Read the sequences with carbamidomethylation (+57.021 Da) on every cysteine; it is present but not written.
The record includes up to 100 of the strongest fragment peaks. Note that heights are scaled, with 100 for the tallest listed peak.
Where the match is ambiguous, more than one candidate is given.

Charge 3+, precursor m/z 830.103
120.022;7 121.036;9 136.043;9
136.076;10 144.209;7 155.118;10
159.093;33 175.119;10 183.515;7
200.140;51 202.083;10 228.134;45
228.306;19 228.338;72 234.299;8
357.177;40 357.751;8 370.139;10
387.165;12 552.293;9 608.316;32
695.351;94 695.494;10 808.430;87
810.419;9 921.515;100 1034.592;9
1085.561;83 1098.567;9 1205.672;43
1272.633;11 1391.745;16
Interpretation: NIEIGLSNQGAWGNILLSGFQTR, 90%
Modified residues: none
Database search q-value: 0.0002
Species: Kingella kingae
Identified fragments: 159.093 Imm-W | 175.119 y1 | 200.140 a2 | 202.083 SN internal | 228.134 b2 | 357.177 b3 | 387.165 SNQG internal | 608.316 y5 | 695.351 y6 | 808.430 y7 | 921.515 y8 | 1034.592 y9 | 1205.672 y11 | 1391.745 y12

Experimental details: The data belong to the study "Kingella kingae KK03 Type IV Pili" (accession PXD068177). Material from Kingella kingae PYKK081 was analysed. Recorded for this sample: strain: KK03; genotype: wild type; material: purified type IV pili; medium: chocolate agar. Digestion protease: trypsin. Spectra from Orbitrap Exploris 480.